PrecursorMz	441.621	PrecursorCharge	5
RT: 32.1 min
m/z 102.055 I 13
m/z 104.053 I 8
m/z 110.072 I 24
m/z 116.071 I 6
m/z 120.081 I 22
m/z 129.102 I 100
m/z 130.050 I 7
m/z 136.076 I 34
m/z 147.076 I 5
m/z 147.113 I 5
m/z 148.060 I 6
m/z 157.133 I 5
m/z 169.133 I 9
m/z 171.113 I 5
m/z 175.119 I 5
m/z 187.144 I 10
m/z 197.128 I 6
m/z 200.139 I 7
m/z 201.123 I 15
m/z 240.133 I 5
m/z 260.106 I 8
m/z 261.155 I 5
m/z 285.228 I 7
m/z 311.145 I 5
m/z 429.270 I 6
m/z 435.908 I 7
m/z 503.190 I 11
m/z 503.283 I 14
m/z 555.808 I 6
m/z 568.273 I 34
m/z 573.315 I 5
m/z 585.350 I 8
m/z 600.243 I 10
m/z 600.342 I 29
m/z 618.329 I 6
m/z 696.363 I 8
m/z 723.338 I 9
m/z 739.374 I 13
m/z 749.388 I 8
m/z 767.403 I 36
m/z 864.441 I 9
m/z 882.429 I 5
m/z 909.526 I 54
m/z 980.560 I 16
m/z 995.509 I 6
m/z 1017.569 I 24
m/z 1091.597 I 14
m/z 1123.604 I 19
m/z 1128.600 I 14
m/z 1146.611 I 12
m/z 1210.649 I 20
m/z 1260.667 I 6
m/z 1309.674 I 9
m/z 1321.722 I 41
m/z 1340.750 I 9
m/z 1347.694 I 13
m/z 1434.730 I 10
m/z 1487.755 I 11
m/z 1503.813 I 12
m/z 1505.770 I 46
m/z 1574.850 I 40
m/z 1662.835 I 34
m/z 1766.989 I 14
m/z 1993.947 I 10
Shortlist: {"MQQDPVASSHKIDAKTYRE": "very strong"}
Modified residues: none | Formula: C93H150N28O32S | Calculated mass: 2203.0692 Da | Protein match: Glutathione S-transferase omega-1 (Gsto1, O09131) | Location: 205-223 | Observed mass: 2203.069 Da | Residues whose order the peaks leave open: M1-Q2, Q3-D4, T16-R18
Labelled peaks: 1505.77: y13 | 767.40: y6 | 136.08: imm. Y | 568.27: y4 | 110.07: imm. H | 1123.60: y9 | 102.06: imm. E | 1347.69: y11 | 503.19: b4 | 1487.76: y13-H2O | 1434.73: y12 | 600.24: b5 | 696.36: y5 | 260.11: b2 | 104.05: imm. M | 749.39: y6-H2O | 130.05: y1-H2O | 995.51: y8 | 1260.67: y10 | 148.06: y1 | 882.43: y7

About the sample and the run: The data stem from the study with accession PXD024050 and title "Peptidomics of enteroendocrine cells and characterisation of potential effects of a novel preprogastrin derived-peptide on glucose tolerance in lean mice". The sample is from Mus musculus. The peptides under study were measured in the absence of a protease digestion step. For these measurements the instrument was Q Exactive.